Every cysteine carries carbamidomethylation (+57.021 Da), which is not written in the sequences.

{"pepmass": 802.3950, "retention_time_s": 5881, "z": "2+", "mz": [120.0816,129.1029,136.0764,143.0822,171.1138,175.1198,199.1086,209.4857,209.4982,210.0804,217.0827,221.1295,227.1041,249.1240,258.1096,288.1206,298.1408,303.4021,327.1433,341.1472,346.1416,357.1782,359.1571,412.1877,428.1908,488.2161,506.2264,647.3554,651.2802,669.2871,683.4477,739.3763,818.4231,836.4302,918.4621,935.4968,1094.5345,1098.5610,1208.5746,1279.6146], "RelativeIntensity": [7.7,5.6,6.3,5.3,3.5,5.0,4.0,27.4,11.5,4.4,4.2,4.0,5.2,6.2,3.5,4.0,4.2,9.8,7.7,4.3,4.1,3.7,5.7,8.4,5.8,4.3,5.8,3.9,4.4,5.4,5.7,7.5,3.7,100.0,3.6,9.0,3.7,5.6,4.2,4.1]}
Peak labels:
327.1433	y3
428.1908	y4
739.3763	y7
836.4302	y8
935.4968	y9
1098.5610	y10
143.0822	b2
258.1096	b3
359.1571	b4
506.2264	b5
669.2871	b6
818.4231	y8-H2O
341.1472	b4-H2O
488.2161	b5-H2O
651.2802	b6-H2O
171.1138	internal-PT-CO
199.1086	internal-PT
217.0827	internal-DT
221.1295	internal-TF-CO
249.1240	internal-TF
288.1206	internal-ADT
412.1877	internal-TFY
647.3554	internal-PPTITH
120.0816	imm(F)
136.0764	imm(Y)
Rank 1: AADTFYVPPTITHNG (0.99)
Modifications: none
Formula: C73H106N18O23
Monoisotopic mass: 1602.7678 Da
Share of listed intensity explained: 69%
Protein: LD24471p (LD24471, O77477)
Observed mass: 1602.775 Da

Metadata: Material from Drosophila melanogaster was analysed. The enzyme used for digestion was trypsin. The spectra were recorded with HCD fragmentation.